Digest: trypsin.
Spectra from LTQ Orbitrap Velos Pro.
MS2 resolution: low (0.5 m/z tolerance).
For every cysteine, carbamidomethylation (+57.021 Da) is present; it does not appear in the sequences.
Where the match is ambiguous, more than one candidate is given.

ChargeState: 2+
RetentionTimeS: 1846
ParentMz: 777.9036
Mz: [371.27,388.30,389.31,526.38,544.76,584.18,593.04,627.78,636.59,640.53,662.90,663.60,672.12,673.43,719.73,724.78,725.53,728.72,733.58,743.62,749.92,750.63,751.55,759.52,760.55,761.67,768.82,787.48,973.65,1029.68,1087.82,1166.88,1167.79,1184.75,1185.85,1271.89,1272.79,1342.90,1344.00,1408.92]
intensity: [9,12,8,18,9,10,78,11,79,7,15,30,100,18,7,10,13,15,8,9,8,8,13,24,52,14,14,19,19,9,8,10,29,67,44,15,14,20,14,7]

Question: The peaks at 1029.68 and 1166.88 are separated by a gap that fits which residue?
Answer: Observed difference: 137.20. Matching residue: histidine (H). Residue mass: 137.06.

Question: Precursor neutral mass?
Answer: 1553.793 Da, i.e. (m/z − 1.00728) × 2.

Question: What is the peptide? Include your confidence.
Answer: VIASPNSVNFHNQK (near certain)

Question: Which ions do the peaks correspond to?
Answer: 526.38 y4, 673.43 y5, 787.48 y6, 973.65 y8, 1087.82 y9, 544.76 y9^2, 1184.75 y10, 593.04 y10^2, 1271.89 y11, 636.59 y11^2, 1342.90 y12, 672.12 y12^2, 728.72 y13^2, 1029.68 b10, 1166.88 b11, 1408.92 b13, 1167.79 y10-NH3, 719.73 y13-H2O^2, 750.63 b8-H2O, 751.55 b8-NH3, 371.27 b4 or y3-H2O, 584.18 b11^2 or y10-H2O^2, 1185.85 y10 M+1, 1272.79 y11 M+1, 1344.00 y12 M+1

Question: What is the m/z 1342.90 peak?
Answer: Assignment for m/z 1342.90: y12, i.e. the last 12 residues (ASPNSVNFHNQK), charge 1+.

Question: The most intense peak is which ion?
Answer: mz=672.12; ion=y12^2; description=the last 12 residues (ASPNSVNFHNQK), charge 2+

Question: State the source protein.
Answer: RNA 2'-O ribose methyltransferase substrate binding family protein (TS59_0556, A0AAE2EHF7, Mycoplasma mycoides), residues 135 to 148.

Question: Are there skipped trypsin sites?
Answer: Zero missed sites.